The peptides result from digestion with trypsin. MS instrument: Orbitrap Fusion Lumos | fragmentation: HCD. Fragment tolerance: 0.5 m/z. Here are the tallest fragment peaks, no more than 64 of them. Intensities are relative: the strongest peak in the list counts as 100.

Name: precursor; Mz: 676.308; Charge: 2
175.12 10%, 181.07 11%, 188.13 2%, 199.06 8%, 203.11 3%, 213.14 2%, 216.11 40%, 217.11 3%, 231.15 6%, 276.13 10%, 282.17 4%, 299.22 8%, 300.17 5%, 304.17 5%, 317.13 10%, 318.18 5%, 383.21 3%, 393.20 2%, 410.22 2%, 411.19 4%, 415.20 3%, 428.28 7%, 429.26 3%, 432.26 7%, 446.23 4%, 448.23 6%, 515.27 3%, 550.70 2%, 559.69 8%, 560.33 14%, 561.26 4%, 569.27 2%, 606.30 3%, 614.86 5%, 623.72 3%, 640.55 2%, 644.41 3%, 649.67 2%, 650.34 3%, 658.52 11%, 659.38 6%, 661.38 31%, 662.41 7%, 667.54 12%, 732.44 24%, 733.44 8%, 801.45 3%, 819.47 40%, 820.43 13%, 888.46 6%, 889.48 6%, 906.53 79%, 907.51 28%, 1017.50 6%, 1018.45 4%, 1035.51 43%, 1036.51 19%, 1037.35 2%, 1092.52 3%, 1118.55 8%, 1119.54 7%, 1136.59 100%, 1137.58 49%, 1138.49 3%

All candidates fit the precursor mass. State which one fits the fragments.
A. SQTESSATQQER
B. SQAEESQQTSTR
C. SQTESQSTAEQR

A: SQTESSATQQER. Match counts for b and y ions: 14 for A, 5 for B and 11 for C.

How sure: 99%
Explained peaks:
- 1136.59: y10
- 906.53: y8
- 1137.58: y10 M+1
- 1035.51: y9
- 216.11: b2
- 819.47: y7
- 661.38: y5
- 907.51: y8 M+1
- 732.44: y6
- 1036.51: y9 M+1
- 560.33: y4
- 820.43: y7 M+1
- 667.54: p-H2O++
- 317.13: b3
- 175.12: y1
- 1118.55: y10-H2O
- 299.22: b3-H2O
- 733.44: y6 M+1
- 199.06: b2-NH3
- 432.26: y3
- 428.28: b4-H2O
- 662.41: y5 M+1
- 1017.50: y9-H2O
- 888.46: y8-H2O
- 304.17: y2
- 446.23: b4
- 561.26: y4 M+1
- 644.41: y5-NH3
- 801.45: y7-H2O
- 415.20: y3-NH3
- 515.27: b5-H2O
- 188.13: a2
- 410.22: y7++